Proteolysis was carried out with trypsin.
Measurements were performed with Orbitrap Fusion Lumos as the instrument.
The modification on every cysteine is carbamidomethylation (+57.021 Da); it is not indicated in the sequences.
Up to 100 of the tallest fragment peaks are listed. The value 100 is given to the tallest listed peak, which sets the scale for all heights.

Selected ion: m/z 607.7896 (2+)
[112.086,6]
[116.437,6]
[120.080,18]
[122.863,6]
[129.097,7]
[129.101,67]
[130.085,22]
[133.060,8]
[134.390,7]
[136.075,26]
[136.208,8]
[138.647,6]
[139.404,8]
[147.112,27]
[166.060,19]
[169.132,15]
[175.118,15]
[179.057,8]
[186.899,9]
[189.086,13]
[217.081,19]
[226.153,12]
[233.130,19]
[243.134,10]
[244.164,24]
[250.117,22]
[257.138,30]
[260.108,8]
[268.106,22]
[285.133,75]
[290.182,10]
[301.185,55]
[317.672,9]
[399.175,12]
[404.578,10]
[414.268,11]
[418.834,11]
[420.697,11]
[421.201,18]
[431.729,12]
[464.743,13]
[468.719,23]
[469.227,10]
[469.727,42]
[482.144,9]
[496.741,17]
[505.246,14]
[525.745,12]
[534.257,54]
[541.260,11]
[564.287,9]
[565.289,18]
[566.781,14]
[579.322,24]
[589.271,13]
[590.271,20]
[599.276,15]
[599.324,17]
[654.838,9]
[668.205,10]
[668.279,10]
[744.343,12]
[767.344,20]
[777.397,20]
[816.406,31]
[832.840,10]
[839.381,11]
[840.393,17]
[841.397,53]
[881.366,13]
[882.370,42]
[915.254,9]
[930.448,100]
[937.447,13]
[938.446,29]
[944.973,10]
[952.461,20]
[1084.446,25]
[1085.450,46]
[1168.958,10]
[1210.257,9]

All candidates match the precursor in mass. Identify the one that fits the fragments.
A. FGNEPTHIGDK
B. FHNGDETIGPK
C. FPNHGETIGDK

Choice B, FHNGDETIGPK. Matched ions (b and y): 2 for A, 9 for B and 2 for C.

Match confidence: near certain
Annotated peaks: y1 = 147.112, y2 = 244.164, y3 = 301.185, y4 = 414.268, y8 = 816.406, y9 = 930.448, y10++ = 534.257, b2 = 285.133, b3 = 399.175, y1-H2O = 129.101, y1-NH3 = 130.085, y2-H2O = 226.153, y10-NH3++ = 525.745, a2 = 257.138, precursor-NH3++ = 599.276, F immonium = 120.080